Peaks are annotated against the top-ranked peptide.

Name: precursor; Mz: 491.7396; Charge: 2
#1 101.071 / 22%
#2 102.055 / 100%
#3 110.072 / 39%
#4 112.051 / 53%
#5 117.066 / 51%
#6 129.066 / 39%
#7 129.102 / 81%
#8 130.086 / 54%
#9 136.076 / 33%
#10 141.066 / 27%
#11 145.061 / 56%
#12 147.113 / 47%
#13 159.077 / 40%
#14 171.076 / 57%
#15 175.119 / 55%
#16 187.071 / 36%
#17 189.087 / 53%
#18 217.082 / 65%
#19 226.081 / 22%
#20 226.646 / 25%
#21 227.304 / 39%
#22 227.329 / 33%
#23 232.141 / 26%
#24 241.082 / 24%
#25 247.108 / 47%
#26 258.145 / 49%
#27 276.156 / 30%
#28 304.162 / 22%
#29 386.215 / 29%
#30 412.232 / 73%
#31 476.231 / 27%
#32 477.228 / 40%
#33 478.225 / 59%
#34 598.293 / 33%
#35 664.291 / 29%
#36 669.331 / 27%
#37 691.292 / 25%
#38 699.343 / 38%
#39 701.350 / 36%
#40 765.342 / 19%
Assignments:
175.119	y1
232.141	y2
386.215	y4
669.331	y7
226.081	b2-NH3
101.071	a1
102.055	imm(E)
ID: QNAPGEPGGR
Reliability: moderate, 75%
Other contenders: -

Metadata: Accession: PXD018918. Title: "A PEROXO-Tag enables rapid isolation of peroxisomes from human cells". Sample source (organism): Homo sapiens. The sample: strain: HEK293T; material: whole-cell lysate; extract: none (whole-cell digest); pool: Control-PEROXO and HA-PEROXO cells combined, high pH fractionated. Peptides were produced with trypsin as the protease. The instrument was Q Exactive HF-X.